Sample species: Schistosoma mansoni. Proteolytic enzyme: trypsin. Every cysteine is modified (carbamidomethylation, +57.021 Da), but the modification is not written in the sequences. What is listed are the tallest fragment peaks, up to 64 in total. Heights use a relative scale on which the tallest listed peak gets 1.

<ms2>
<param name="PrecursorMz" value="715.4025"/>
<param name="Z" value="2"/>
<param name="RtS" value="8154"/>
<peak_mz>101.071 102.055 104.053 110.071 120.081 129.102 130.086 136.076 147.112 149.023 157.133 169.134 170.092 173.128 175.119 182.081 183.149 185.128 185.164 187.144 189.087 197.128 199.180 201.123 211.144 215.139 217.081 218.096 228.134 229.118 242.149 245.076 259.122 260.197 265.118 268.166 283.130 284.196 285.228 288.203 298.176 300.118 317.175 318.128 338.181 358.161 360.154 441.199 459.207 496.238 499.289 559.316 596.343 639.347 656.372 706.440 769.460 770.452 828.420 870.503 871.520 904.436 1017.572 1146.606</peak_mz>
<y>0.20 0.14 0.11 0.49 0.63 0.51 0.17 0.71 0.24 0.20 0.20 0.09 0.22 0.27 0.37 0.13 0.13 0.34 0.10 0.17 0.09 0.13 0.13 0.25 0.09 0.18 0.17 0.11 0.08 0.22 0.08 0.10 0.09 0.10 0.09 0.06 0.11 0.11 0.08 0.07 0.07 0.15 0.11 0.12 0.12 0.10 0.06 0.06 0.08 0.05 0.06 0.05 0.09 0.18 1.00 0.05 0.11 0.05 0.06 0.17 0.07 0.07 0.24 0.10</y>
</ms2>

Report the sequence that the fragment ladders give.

The precursor, m/z 715.4025 with charge state 2+, has neutral mass 1428.790 Da.

Take water plus a proton (19.018) as the start and read the y series from the C-terminus:
y1 175.119: +156.101 = R
y2 288.203: +113.084 = L/I
y ion 559.316: +271.113 = a gap that could be D + R
y ion 656.372: +97.056 = P
y ion 769.460: +113.088 = L/I
y ion 870.503: +101.043 = T
y ion 1017.572: +147.069 = F
y ion 1146.606: +129.034 = E
Mass difference, last y ion to MH+: 283.19 = an open gap

Starting from a proton (1.007), the b series reads from the N-terminus:
b2 185.128: +184.121 = a gap that could be A + L/I
b3 284.196: +99.068 = V

These singly charged ions give only part of the sequence: {184.121}VEFTLP{271.113}LR. Leu and Ile weigh the same, so both are written L.

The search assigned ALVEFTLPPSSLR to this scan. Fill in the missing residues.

The gap of 184.121 is AL, calculated 184.121.
The gap of 271.113 is PSS, calculated 271.117.
Total: 1428.798 Da calculated, 1428.790 Da from the precursor.

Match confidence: very strong, 99%
Annotated peaks:
102.055: imm(E)
120.081: imm(F)
157.133: a2
175.119: y1
185.128: b2
284.196: b3
288.203: y2
559.316: y5
639.347: y6-NH3
656.372: y6
769.460: y7
870.503: y8
1017.572: y9
1146.606: y10